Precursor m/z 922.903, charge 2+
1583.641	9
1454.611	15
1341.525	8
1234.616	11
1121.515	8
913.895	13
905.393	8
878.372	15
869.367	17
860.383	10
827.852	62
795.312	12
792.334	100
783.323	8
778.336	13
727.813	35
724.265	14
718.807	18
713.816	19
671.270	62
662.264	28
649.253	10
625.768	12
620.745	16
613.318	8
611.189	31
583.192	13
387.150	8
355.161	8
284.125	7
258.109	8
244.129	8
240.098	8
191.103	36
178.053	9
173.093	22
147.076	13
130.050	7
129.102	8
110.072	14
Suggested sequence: C(pyrocam)GESGHLAREC(cam)TIEATA, probability 70%
Explained peaks: y2 (191.103), y10 (1121.515), y11 (1234.616), b6 (611.189), b7 (724.265), b8 (795.312), b11^2 (620.745), b12 (1341.525), b12^2 (671.270), b13 (1454.611), b13^2 (727.813), b14 (1583.641), b14^2 (792.334), b15^2 (827.852), b16^2 (878.372), y2-H2O (173.093), y3-H2O (244.129), b12-H2O^2 (662.264), b13-H2O^2 (718.807), b14-H2O^2 (783.323), b16-H2O^2 (869.367), a6 (583.192), parent-H2O^2 (913.895), imm H (110.072)

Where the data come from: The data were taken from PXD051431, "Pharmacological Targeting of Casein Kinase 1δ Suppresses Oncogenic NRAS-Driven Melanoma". Derived from Homo sapiens. The study asks how oncogenic NRAS Q61 mutants are stabilised in melanoma and identifies CK1δ and the deubiquitinase USP46 as regulators. Tandem affinity purification coupled to mass spectrometry was used to find interactors of FLAG-S-tagged NRAS Q61R and USP46, compared with an empty vector control, in melanoma cells. Conditions of this sample: strain: SK-MEL-103; material: cells; treatment: bait: empty vector (FLAG-S); extract: tandem affinity purification (anti-FLAG then S-protein). The sample was digested using trypsin. Instrument: Q Exactive; fragmentation: HCD.